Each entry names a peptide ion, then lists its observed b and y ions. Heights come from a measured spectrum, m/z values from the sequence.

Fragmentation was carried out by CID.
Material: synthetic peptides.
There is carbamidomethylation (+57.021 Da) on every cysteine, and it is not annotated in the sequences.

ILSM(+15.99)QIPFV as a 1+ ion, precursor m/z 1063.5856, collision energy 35
314.207 = 1 [b3]
362.207 = 1 [y3]
461.243 = 1 [b4]
475.292 = 2 [y4]
589.301 = 20 [b5]
603.350 = 7 [y5]
702.385 = 100 [b6]
750.385 = 1 [y6]
799.438 = 2 [b7]
837.417 = 3 [y7]
946.507 = 19 [b8]
950.502 = 1 [y8]

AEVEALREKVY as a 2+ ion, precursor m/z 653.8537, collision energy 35
201.087 = 4 [b2]
281.150 = 5 [y2]
300.155 = 3 [b3]
385.214 = 1 [b7 2+]
409.245 = 1 [y3]
429.198 = 3 [b4]
439.758 = 1 [y7 2+]
449.735 = 1 [b8 2+]
500.235 = 3 [b5]
513.783 = 10 [b9 2+]
538.287 = 2 [y4]
553.814 = 12 [y9 2+]
563.317 = 100 [b10 2+]
613.319 = 2 [b6]
618.335 = 1 [y10 2+]
694.388 = 5 [y5]
769.420 = 5 [b7]
807.472 = 5 [y6]
878.509 = 7 [y7]
898.463 = 6 [b8]
1007.552 = 5 [y8]
1026.558 = 18 [b9]
1106.620 = 3 [y9]
1125.626 = 1 [b10]

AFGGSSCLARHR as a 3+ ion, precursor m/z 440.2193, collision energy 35
175.119 = 1 [y1]
219.113 = 9 [b2]
276.134 = 1 [b3]
312.178 = 1 [y2]
326.704 = 1 [y5 2+]
333.156 = 1 [b4]
406.719 = 1 [y6 2+]
420.188 = 2 [b5]
450.235 = 1 [y7 2+]
468.279 = 1 [y3]
493.751 = 2 [y8 2+]
504.240 = 1 [b10 2+]
507.220 = 1 [b6]
522.262 = 3 [y9 2+]
539.316 = 1 [y4]
550.773 = 100 [y10 2+]
572.769 = 1 [b11 2+]
624.307 = 2 [y11 2+]
667.250 = 1 [b7]
780.334 = 1 [b8]
812.431 = 1 [y6]
1043.516 = 1 [y9]

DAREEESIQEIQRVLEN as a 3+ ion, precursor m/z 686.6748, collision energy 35
262.103 = 9 [y2]
301.132 = 1 [b5 2+]
343.172 = 1 [b3]
365.654 = 1 [b6 2+]
375.187 = 8 [y3]
379.711 = 1 [y6 2+]
409.170 = 1 [b7 2+]
436.253 = 1 [y7 2+]
465.712 = 1 [b8 2+]
472.215 = 1 [b4]
474.256 = 4 [y4]
500.775 = 1 [y8 2+]
529.741 = 3 [b9 2+]
564.804 = 2 [y9 2+]
594.262 = 11 [b10 2+]
601.258 = 1 [b5]
621.346 = 1 [y10 2+]
630.357 = 8 [y5]
650.804 = 7 [b11 2+]
664.862 = 1 [y11 2+]
714.834 = 3 [b12 2+]
729.383 = 1 [y12 2+]
730.300 = 1 [b6]
758.416 = 6 [y6]
792.884 = 13 [b13 2+]
793.905 = 14 [y13 2+]
817.332 = 1 [b7]
842.418 = 46 [b14 2+]
858.426 = 1 [y14 2+]
871.500 = 2 [y7]
898.961 = 100 [b15 2+]
930.416 = 3 [b8]
936.477 = 1 [y15 2+]
963.482 = 73 [b16 2+]
1000.542 = 1 [y8]
1058.475 = 1 [b9]
1128.601 = 1 [y9]
1187.517 = 2 [b10]
1241.685 = 1 [y10]
1300.602 = 1 [b11]
1428.660 = 1 [b12]

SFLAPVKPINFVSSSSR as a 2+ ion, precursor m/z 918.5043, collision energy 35
262.151 = 1 [y2]
348.192 = 9 [b3]
349.183 = 2 [y3]
419.229 = 4 [b4]
436.215 = 1 [y4]
442.217 = 1 [y8 2+]
477.295 = 1 [b9 2+]
516.282 = 1 [b5]
523.247 = 3 [y5]
534.316 = 1 [b10 2+]
547.285 = 1 [y10 2+]
607.850 = 1 [b11 2+]
611.333 = 8 [y11 2+]
615.350 = 2 [b6]
622.315 = 3 [y6]
657.384 = 1 [b12 2+]
660.867 = 1 [y12 2+]
700.900 = 2 [b13 2+]
709.394 = 54 [y13 2+]
743.445 = 1 [b7]
744.912 = 23 [y14 2+]
769.384 = 3 [y7]
801.454 = 8 [y15 2+]
831.448 = 1 [b16 2+]
840.498 = 1 [b8]
874.988 = 2 [y16 2+]
883.427 = 5 [y8]
953.582 = 1 [b9]
996.511 = 3 [y9]
1067.625 = 1 [b10]
1093.564 = 100 [y10]
1214.693 = 1 [b11]
1221.659 = 15 [y11]
1313.762 = 1 [b12]
1320.727 = 4 [y12]
1400.794 = 3 [b13]
1417.780 = 50 [y13]
1487.826 = 1 [b14]
1488.817 = 4 [y14]
1574.858 = 1 [b15]
1601.901 = 1 [y15]
1661.890 = 1 [b16]

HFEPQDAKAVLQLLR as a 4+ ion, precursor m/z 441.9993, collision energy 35
143.071 = 1 [b2 2+]
144.605 = 1 [y2 2+]
175.119 = 6 [y1]
201.147 = 6 [y3 2+]
207.592 = 1 [b3 2+]
256.119 = 15 [b4 2+]
265.176 = 14 [y4 2+]
285.135 = 3 [b2]
288.203 = 40 [y2]
314.215 = 5 [y8 3+]
318.487 = 1 [b8 3+]
320.148 = 43 [b5 2+]
321.719 = 9 [y5 2+]
337.894 = 2 [y9 3+]
342.166 = 2 [b9 3+]
371.253 = 2 [y6 2+]
375.189 = 3 [b10 3+]
376.236 = 7 [y10 3+]
377.661 = 12 [b6 2+]
401.287 = 100 [y3]
406.771 = 5 [y7 2+]
412.884 = 16 [b11 3+]
413.180 = 18 [b7 2+]
414.177 = 51 [b3]
418.922 = 1 [y11 3+]
451.273 = 3 [y12 3+]
455.570 = 31 [b12 3+]
470.819 = 6 [y8 2+]
477.227 = 3 [b8 2+]
493.265 = 10 [b13 3+]
494.288 = 3 [y13 3+]
506.337 = 10 [y9 2+]
511.230 = 3 [b4]
512.746 = 16 [b9 2+]
529.346 = 45 [y4]
543.310 = 2 [y14 3+]
562.280 = 99 [b10 2+]
563.851 = 77 [y10 2+]
618.822 = 31 [b11 2+]
627.880 = 24 [y11 2+]
639.289 = 5 [b5]
642.430 = 1 [y5]
682.852 = 40 [b12 2+]
739.394 = 2 [b13 2+]
741.498 = 1 [y6]
754.315 = 4 [b6]
812.535 = 1 [y7]
825.353 = 11 [b7]
953.448 = 1 [b8]

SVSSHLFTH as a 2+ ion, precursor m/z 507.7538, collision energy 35
156.077 = 14 [y1]
187.108 = 11 [b2]
257.124 = 8 [y2]
259.142 = 1 [y4 2+]
274.140 = 3 [b3]
306.161 = 1 [b6 2+]
327.672 = 16 [y5 2+]
361.172 = 1 [b4]
371.188 = 8 [y6 2+]
404.193 = 14 [y3]
414.704 = 100 [y7 2+]
430.219 = 1 [b8 2+]
464.238 = 8 [y8 2+]
517.277 = 11 [y4]
611.315 = 10 [b6]
654.336 = 13 [y5]
741.368 = 11 [y6]
758.383 = 9 [b7]
828.400 = 53 [y7]
859.431 = 15 [b8]
927.468 = 1 [y8]

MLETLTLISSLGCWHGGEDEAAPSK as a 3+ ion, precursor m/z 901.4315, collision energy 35
301.661 = 1 [y6 2+]
331.198 = 6 [y3]
359.174 = 2 [y7 2+]
374.174 = 6 [b3]
402.235 = 2 [y4]
423.696 = 1 [y8 2+]
452.206 = 2 [y9 2+]
473.272 = 3 [y5]
475.222 = 4 [b4]
549.247 = 5 [y11 2+]
588.306 = 8 [b5]
602.314 = 9 [y6]
642.286 = 9 [y12 2+]
689.354 = 9 [b6]
717.341 = 4 [y7]
722.302 = 43 [y13 2+]
750.812 = 63 [y14 2+]
802.438 = 12 [b7]
807.354 = 36 [y15 2+]
846.384 = 9 [y8]
850.870 = 52 [y16 2+]
871.934 = 11 [b15 2+]
894.386 = 8 [y17 2+]
915.522 = 9 [b8]
950.928 = 81 [y18 2+]
960.427 = 10 [y10]
993.477 = 3 [b18 2+]
1002.554 = 11 [b9]
1007.470 = 34 [y19 2+]
1050.990 = 4 [b19 2+]
1057.994 = 100 [y20 2+]
1089.586 = 4 [b10]
1097.486 = 15 [y11]
1114.536 = 21 [y21 2+]
1115.511 = 5 [b20 2+]
1151.030 = 6 [b21 2+]
1165.060 = 33 [y22 2+]
1186.548 = 13 [b22 2+]
1202.670 = 7 [b11]
1229.581 = 55 [y23 2+]
1235.075 = 5 [b23 2+]
1259.692 = 12 [b12]
1278.591 = 6 [b24 2+]
1283.565 = 4 [y12]
1286.123 = 7 [y24 2+]
1419.722 = 1 [b13]
1443.596 = 2 [y13]
1500.617 = 2 [y14]
1605.802 = 1 [b14]
1787.765 = 1 [y17]

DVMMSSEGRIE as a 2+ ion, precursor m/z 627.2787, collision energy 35
215.103 = 12 [b2]
261.145 = 38 [y2]
302.158 = 8 [y5 2+]
345.674 = 2 [y6 2+]
346.143 = 34 [b3]
389.190 = 3 [y7 2+]
417.246 = 21 [y3]
454.711 = 4 [y8 2+]
474.267 = 54 [y4]
477.184 = 25 [b4]
497.210 = 39 [b9 2+]
553.752 = 100 [b10 2+]
564.216 = 29 [b5]
569.765 = 63 [y10 2+]
603.310 = 26 [y5]
651.248 = 11 [b6]
690.342 = 51 [y6]
777.374 = 76 [y7]
780.290 = 19 [b7]
837.312 = 26 [b8]
908.414 = 52 [y8]
993.413 = 68 [b9]
1039.455 = 39 [y9]
1106.497 = 46 [b10]
1138.523 = 1 [y10]

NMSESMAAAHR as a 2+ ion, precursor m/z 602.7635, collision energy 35
175.119 = 5 [y1]
246.091 = 31 [b2]
263.148 = 2 [y5 2+]
312.178 = 24 [y2]
333.123 = 18 [b3]
372.185 = 15 [y7 2+]
383.215 = 38 [y3]
436.706 = 5 [y8 2+]
454.252 = 44 [y4]
462.165 = 9 [b4]
480.222 = 85 [y9 2+]
525.289 = 41 [y5]
545.742 = 39 [y10 2+]
656.330 = 23 [y6]
680.238 = 4 [b6]
743.362 = 64 [y7]
751.275 = 4 [b7]
822.312 = 16 [b8]
872.404 = 37 [y8]
893.349 = 7 [b9]
959.436 = 100 [y9]
1030.408 = 10 [b10]

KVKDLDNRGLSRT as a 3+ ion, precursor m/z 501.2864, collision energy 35
182.103 = 1 [y3 2+]
228.171 = 1 [b2]
236.150 = 1 [b4 2+]
267.156 = 1 [y5 2+]
276.167 = 1 [y2]
345.206 = 1 [y6 2+]
350.205 = 1 [b6 2+]
356.266 = 1 [b3]
363.199 = 1 [y3]
402.228 = 100 [y7 2+]
407.227 = 1 [b7 2+]
459.741 = 1 [y8 2+]
471.293 = 2 [b4]
476.283 = 1 [y4]
485.277 = 1 [b8 2+]
513.788 = 1 [b9 2+]
516.283 = 17 [y9 2+]
533.304 = 2 [y5]
570.330 = 1 [b10 2+]
573.797 = 7 [y10 2+]
584.377 = 1 [b5]
613.846 = 1 [b11 2+]
637.844 = 20 [y11 2+]
687.378 = 32 [y12 2+]
699.404 = 23 [b6]
803.448 = 1 [y7]
813.446 = 1 [b7]
918.475 = 1 [y8]
969.548 = 1 [b8]
1031.559 = 1 [y9]
1139.653 = 1 [b10]
1146.586 = 1 [y10]

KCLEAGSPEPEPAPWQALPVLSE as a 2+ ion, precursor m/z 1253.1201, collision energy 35
402.217 = 1 [b3]
447.245 = 1 [y4]
531.260 = 3 [b4]
544.298 = 69 [y5]
602.297 = 7 [b5]
648.300 = 1 [b12 2+]
657.382 = 16 [y6]
659.318 = 7 [b6]
683.819 = 1 [b13 2+]
728.419 = 10 [y7]
732.345 = 1 [b14 2+]
746.350 = 32 [b7]
825.385 = 2 [b15 2+]
843.403 = 3 [b8]
856.477 = 4 [y8]
889.414 = 3 [b16 2+]
924.933 = 5 [b17 2+]
972.445 = 80 [b9]
981.475 = 32 [b18 2+]
1030.001 = 7 [b19 2+]
1042.557 = 2 [y9]
1069.498 = 5 [b10]
1079.536 = 45 [b20 2+]
1136.078 = 46 [b21 2+]
1139.609 = 42 [y10]
1179.594 = 41 [b22 2+]
1198.541 = 59 [b11]
1210.647 = 3 [y11]
1295.594 = 3 [b12]
1307.699 = 39 [y12]
1366.631 = 54 [b13]
1436.742 = 2 [y13]
1463.683 = 2 [b14]
1533.795 = 48 [y14]
1649.763 = 8 [b15]
1662.837 = 2 [y15]
1759.890 = 34 [y16]
1777.821 = 15 [b16]
1846.922 = 4 [y17]
1848.859 = 16 [b17]
1903.944 = 6 [y18]
1961.943 = 100 [b18]
1974.981 = 4 [y19]